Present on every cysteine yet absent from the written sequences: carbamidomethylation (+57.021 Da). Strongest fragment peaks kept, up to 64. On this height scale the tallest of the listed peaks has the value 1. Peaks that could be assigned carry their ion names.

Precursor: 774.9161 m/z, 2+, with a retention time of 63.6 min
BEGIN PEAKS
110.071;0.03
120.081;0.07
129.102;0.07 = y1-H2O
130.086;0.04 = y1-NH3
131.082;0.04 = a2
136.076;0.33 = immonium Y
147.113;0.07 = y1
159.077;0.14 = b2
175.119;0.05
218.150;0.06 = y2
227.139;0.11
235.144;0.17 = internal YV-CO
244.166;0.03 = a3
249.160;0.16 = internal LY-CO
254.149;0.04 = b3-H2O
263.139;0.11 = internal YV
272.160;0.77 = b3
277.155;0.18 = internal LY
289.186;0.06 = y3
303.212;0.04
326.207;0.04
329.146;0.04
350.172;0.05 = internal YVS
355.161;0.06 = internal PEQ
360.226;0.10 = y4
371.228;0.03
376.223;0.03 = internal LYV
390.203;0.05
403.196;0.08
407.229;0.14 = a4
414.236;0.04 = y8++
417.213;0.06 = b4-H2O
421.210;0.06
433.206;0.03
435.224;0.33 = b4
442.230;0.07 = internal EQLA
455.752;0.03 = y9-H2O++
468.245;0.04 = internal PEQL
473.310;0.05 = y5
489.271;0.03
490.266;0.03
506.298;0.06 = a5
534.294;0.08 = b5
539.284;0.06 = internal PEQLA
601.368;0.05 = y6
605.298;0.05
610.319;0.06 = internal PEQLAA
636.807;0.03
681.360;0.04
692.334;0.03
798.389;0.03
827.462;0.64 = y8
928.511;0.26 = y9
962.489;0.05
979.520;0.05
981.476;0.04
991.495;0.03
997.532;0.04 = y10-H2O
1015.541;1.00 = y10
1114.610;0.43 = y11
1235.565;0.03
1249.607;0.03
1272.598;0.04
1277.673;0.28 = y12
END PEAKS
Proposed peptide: SALYVSTPEQLAAAK
Conf.: 99%
Monoisotopic mass: 1547.8195 Da; Precursor mass error: -1.2 ppm; Share of listed intensity explained: 84%; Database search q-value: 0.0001

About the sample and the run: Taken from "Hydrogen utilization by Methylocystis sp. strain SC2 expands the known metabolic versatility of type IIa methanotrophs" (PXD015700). The biological material was derived from Methylocystis hydrogenophila. Conditions of this sample: strain: SC2; material: cells. The sample was digested using trypsin. Instrument of acquisition: Q Exactive.